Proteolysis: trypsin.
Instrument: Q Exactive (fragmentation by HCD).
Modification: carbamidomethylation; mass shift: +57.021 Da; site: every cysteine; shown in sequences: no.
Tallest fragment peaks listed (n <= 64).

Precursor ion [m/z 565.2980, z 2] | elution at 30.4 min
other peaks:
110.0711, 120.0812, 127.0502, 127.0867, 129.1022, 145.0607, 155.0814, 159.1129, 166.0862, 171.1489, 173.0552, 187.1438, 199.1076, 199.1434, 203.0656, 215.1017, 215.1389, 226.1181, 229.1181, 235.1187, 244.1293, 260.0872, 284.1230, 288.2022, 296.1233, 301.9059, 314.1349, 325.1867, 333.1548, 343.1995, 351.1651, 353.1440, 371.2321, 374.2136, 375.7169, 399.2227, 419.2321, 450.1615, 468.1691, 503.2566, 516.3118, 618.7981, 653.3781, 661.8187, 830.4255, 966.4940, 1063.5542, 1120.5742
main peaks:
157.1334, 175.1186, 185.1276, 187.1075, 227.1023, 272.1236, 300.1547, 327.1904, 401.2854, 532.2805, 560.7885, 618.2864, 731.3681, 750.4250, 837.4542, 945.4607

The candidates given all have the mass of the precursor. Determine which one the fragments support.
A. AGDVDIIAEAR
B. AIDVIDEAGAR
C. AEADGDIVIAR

AIDVIDEAGAR, labeled B. Ion types: b and y; matched: 1 for A, 9 for B and 2 for C.

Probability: 99%
Fragment annotation: y1 at 175.1186, y4 at 374.2136, y5 at 503.2566, y6 at 618.2864, y7 at 731.3681, y9 at 945.4607, b2 at 185.1276, b3 at 300.1547, b4 at 399.2227, a2 at 157.1334